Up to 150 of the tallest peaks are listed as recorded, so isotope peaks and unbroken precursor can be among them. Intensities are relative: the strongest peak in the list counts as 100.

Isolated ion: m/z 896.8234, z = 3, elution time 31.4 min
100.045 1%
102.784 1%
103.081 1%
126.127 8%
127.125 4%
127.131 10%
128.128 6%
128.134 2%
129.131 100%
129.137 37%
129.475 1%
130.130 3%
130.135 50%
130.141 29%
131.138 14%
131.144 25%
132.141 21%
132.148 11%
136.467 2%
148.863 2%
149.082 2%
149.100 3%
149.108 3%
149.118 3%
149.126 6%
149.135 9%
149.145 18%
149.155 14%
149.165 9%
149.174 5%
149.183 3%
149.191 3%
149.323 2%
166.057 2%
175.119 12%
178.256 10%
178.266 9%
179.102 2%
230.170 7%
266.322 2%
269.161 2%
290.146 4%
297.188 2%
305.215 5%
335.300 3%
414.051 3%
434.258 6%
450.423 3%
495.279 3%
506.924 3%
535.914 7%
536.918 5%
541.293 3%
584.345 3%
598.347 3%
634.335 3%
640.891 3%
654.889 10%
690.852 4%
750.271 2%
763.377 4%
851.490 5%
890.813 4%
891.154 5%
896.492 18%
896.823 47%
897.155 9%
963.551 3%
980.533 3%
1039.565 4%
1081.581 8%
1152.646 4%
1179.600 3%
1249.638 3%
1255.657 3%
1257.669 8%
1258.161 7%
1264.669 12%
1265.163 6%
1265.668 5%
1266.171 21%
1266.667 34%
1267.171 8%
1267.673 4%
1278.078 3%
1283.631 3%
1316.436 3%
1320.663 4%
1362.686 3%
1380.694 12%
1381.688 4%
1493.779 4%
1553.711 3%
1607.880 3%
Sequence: (+304.21)-EAEEK(+304.21)LPSDTEK(+304.21)EDR
Estimated probability: 0.99
Runners-up: none
Modified residues: a TMTpro tag on the N-terminus, a TMTpro tag on K5 and a TMTpro tag on K12
Chemical formula: C96[13C]21H193N23[15N]6O41
Precursor error: +1.8 ppm
From protein: Reticulon-4 (Rtn4, Q99P72)
Observed mass: 2687.448 Da
Peak annotations:
- 126.127: reporter ion
- 127.125: reporter ion
- 127.131: reporter ion
- 128.128: reporter ion
- 128.134: reporter ion
- 129.131: reporter ion
- 129.137: reporter ion
- 130.130: reporter ion
- 130.135: reporter ion
- 130.141: reporter ion
- 131.138: reporter ion
- 131.144: reporter ion
- 132.141: reporter ion
- 132.148: reporter ion
- 175.119: y1
- 290.146: y2
- 305.215: tag ion
- 434.258: b1
- 541.293: y6 2+
- 598.347: b5 2+
- 634.335: b3
- 654.889: b6 2+
- 690.852: y9 2+
- 763.377: b4
- 851.490: y4
- 890.813: precursor-H2O 3+
- 891.154: precursor-H2O 3+ isotope
- 896.823: precursor 3+
- 897.155: precursor 3+ isotope
- 963.551: y11 2+
- 980.533: y5
- 1081.581: y6
- 1257.669: b14 2+
- 1258.161: b14 2+ isotope
- 1283.631: y8
- 1362.686: y9-H2O
- 1380.694: y9
- 1381.688: y9 isotope
- 1493.779: y10
- 1607.880: b9

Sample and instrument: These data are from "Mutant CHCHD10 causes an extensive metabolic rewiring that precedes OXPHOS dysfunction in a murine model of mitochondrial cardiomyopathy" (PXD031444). Organism(s): Mus musculus. The sample: material: heart. Peptides were produced with trypsin as the protease. MS/MS on Orbitrap Fusion Lumos, fragmentation by HCD.